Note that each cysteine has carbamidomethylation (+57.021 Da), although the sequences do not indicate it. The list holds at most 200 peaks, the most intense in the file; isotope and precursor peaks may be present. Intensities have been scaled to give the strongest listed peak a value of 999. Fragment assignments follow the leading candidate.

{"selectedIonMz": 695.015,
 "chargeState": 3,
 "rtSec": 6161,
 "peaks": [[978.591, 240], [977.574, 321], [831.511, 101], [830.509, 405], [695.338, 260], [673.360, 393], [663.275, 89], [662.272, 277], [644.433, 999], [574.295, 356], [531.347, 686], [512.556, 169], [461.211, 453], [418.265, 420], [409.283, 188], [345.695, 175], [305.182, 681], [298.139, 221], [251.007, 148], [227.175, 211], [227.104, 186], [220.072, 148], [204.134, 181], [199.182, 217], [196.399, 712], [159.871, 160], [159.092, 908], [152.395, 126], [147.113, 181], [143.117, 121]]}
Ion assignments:
147.113,y1
204.134,y2
305.182,y3
418.265,y4
531.347,y5
644.433,y6
830.509,y7
977.574,y8
662.272,b6
695.338,b7-CH4SO
199.182,internal LL-CO
227.104,internal PE
227.175,internal LL
298.139,internal PEA
159.092,Imm-W
663.275,b6 13C
831.511,y7 13C
Candidate sequences:
1. NGTEM(ox)LPEAM(ox)FWLLLTGK - high
Calculated monoisotopic mass: 2082.0166 Da; Matched intensity: 65%; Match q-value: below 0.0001; Species: Sordaria macrospora; Order not shown by the fragments: N1-L6, P7-M10

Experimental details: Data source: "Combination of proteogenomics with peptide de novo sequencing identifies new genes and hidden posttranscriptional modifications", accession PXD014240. This one is from Sordaria macrospora. Conditions of this sample: strain: R19027 (wild type); genotype: wild type; genome: PRJNA391581; material: mycelium; time: 7 days; medium: BMM liquid medium; method: trypsin digestion, pH 8. Proteolysis: trypsin.